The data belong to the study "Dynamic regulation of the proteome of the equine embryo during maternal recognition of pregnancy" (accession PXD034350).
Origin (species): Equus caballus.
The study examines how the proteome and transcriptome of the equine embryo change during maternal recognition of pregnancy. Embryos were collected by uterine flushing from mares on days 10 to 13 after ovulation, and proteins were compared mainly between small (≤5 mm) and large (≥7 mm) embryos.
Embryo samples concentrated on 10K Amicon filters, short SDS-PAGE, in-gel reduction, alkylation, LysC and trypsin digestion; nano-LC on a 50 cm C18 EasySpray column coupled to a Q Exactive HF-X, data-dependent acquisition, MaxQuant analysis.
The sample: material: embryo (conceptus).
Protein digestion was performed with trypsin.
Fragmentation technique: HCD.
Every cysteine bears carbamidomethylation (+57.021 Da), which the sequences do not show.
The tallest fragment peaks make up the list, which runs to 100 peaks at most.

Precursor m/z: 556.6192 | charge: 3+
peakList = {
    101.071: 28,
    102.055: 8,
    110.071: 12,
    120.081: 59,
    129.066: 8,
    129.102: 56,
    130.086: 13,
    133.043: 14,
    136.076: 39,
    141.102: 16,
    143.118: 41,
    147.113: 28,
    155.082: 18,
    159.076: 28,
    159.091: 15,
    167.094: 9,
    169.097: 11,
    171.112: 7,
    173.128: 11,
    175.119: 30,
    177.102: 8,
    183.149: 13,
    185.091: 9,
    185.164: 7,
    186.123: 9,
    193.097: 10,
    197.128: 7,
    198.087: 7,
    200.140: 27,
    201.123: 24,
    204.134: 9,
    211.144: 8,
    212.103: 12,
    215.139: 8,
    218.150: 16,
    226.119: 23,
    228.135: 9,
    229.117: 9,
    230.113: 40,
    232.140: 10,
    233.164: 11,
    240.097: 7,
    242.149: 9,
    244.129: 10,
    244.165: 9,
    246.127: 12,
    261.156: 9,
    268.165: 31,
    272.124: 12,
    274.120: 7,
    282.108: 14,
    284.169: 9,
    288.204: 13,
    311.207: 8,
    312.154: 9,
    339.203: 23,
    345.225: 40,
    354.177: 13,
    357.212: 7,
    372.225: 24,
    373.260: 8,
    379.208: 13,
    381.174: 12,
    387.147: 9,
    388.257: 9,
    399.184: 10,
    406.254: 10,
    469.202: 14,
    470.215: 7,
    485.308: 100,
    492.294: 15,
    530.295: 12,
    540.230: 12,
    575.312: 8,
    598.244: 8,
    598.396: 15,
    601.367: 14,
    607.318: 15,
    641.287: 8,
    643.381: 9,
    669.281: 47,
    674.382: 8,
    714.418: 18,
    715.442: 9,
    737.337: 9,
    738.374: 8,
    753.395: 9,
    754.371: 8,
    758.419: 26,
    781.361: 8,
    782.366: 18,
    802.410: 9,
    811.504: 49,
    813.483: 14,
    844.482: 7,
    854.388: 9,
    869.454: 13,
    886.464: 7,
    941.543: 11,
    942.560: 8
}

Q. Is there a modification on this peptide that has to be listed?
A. No, nothing to report.

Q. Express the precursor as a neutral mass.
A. Using (m/z − 1.00728) × 3, the mass is 1666.836 Da.

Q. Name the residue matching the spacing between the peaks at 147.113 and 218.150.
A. A residue mass of 71.037, that of alanine (A), matches the observed gap of 71.037.

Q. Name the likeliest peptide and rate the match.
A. APQQDEIQCLPGLAK [0.99]

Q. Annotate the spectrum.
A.
  485.308 y5
  129.102 y1-H2O
  669.281 b6
  268.165 int. LPG
  147.113 y1
  101.071 immonium Q
  200.140 y2-H2O
  758.419 y7
  201.123 y2-NH3
  339.203 int. PGLA
  782.366 b7
  218.150 y2
  141.102 a2
  598.396 y6
  133.043 immonium C(cam)
  469.202 int. PQQD
  354.177 int. PQQ
  130.086 y1-NH3
  869.454 y8-NH3
  169.097 b2
  388.257 y4
  242.149 int. GLA
  102.055 immonium E
  754.371 a7
  598.244 int. PQQDE
  641.287 a6

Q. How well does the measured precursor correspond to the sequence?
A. The deviation from the calculated m/z of 556.6189 is +0.5 ppm.